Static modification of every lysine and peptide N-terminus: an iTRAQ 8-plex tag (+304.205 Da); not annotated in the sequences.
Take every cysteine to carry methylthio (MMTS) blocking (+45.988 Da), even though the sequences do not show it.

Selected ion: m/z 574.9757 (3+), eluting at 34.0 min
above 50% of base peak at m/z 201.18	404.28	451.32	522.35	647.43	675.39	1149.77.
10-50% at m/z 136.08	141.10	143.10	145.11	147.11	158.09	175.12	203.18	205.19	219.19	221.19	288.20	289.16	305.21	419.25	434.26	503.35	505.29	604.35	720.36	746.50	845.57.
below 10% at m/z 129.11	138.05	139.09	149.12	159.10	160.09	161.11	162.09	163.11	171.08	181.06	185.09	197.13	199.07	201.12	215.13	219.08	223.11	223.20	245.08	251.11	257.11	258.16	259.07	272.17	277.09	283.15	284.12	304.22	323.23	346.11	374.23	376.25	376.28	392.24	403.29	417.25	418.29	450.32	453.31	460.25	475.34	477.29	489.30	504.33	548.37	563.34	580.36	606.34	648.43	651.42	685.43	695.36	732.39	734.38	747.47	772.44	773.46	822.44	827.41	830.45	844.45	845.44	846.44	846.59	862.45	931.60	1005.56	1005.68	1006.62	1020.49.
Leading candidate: EAVAM[Oxidation]ESYAK
ID confidence: secure
Other contenders: nothing close
PTMs: oxidation on M5
Calculated mass: 1721.9119 Da
Precursor mass error: -3.9 ppm
Backbone bonds with an ion: 9 of 9
Source protein: T-complex protein 1 subunit beta (CCT2, P78371)
Residues: 432-441
Matched peaks: 136.08 is imm. Y; 305.21 is intact tag; 434.26 is b1; 451.32 is y1; 477.29 is a2; 505.29 is b2; 522.35 is y2; 604.35 is b3; 675.39 is b4; 685.43 is y3; 772.44 is y4; 822.44 is b5; 1020.49 is b7-H2O

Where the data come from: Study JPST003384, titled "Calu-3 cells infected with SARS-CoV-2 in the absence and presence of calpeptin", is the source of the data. This one is from Homo sapiens. Experimental condition: strain: Calu-3; material: cells. Digestion protease: trypsin. Instrument used: TripleTOF 5600.